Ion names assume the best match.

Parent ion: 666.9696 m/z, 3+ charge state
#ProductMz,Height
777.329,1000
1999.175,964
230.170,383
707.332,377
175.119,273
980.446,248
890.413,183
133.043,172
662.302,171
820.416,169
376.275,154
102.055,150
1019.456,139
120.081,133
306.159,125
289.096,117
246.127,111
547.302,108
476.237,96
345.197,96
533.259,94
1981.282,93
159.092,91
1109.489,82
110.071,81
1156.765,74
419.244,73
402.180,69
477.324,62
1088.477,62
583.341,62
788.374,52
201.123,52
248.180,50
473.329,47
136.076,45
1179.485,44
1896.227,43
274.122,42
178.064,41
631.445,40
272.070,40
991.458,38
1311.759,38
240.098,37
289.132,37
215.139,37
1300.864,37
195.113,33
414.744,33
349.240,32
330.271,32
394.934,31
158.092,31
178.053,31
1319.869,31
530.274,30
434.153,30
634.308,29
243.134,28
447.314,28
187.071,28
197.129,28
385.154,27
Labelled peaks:
| m/z | ion |
|---|---|
| 175.119 | y1 |
| 306.159 | y2 |
| 419.244 | y3 |
| 547.302 | y4 |
| 707.332 | y5 |
| 820.416 | y6 |
| 980.446 | y7 |
| 1109.489 | y8 |
| 345.197 | b1 |
| 476.237 | b2 |
| 533.259 | b3 |
| 662.302 | b4 |
| 777.329 | b5 |
| 890.413 | b6 |
| 1019.456 | b7 |
| 1179.485 | b8 |
| 158.092 | y1-NH3 |
| 289.132 | y2-NH3 |
| 530.274 | y4-NH3 |
| 634.308 | a4 |
| 991.458 | a7 |
| 187.071 | GE internal |
| 215.139 | LE-CO internal |
| 243.134 | LE internal |
| 246.127 | C(+57.02)L-CO internal |
| 274.122 | C(+57.02)L internal |
| 289.096 | C(+57.02)Q internal |
| 402.180 | LC(+57.02)Q internal |
| 434.153 | C(+57.02)LC(+57.02) internal |
| 102.055 | imm(E) |
| 133.043 | imm(C(cam)) |
| 230.170 | whole tag |
Interpretation: (+229.16)-DMGEDLEC(+57.02)LC(+57.02)QIMR
Confidence in the match: 0.99
Alternatives: none found
Elemental formula: C77[13C]4H136N21[15N]O28S4; Calculated monoisotopic mass: 1997.8882 Da; Cleavages seen: 13 of 13; Source protein: Eukaryotic translation initiation factor 4 gamma 2 (EIF4G2, P78344); Position in protein: 246-259; Observed mass: 1997.887 Da

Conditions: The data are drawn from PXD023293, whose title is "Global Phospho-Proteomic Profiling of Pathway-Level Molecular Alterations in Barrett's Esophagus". The sample material stems from Homo sapiens. The sample: material: esophageal biopsy; multiplexed: Barrett's esophagus, paired adjacent normal and non-Barrett's control biopsies. Proteolysis was carried out with trypsin. Mass spectrometer used: Q Exactive HF-X. Note that fragments of known charge are reported as if singly charged.